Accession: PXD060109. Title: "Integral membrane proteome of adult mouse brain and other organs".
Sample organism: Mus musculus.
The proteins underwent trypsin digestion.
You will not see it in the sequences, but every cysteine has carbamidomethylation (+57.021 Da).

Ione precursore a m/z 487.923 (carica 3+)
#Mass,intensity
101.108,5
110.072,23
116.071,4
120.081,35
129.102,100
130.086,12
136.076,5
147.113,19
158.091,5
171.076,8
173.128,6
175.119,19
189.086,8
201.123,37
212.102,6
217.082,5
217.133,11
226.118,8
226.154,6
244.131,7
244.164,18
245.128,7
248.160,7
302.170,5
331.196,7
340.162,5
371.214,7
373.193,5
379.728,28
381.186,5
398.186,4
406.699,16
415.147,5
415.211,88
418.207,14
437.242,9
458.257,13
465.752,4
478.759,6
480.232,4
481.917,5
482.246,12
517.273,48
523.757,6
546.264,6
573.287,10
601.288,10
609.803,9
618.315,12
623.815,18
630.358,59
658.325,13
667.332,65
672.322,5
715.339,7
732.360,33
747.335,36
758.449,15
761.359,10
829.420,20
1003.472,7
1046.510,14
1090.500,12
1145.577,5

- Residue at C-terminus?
  Lysine, symbol K.

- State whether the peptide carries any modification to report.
  None to report.

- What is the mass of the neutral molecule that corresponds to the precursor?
  1460.747 Da, which is the difference m/z − 1.00728 multiplied by 3.

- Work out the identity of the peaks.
  101.108: a1
129.102: y1-18
130.086: y1-17
147.113: y1
226.154: y2-18
244.164: y2
331.196: y3
373.193: y6^2
437.242: b8^2
481.917: precursor-18^3
482.246: precursor-17^3
523.757: y9^2
573.287: y10^2
601.288: b11-17^2
609.803: b11^2
623.815: y11^2
658.325: b12^2
667.332: y12^2
1046.510: y9
1145.577: y10

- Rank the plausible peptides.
  KSTVSVDREESPK, probability 99%

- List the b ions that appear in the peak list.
  b8, b11 and b12.

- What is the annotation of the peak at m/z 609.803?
  At m/z 609.803: b11^2, corresponding to the first 11 residues (KSTVSVDREES), charge 2+.

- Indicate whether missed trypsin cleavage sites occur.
  Cleavage was missed after K1 and R8, for a total of 2.

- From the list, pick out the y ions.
  y1, y2, y3, y6, y9, y10, y11 and y12.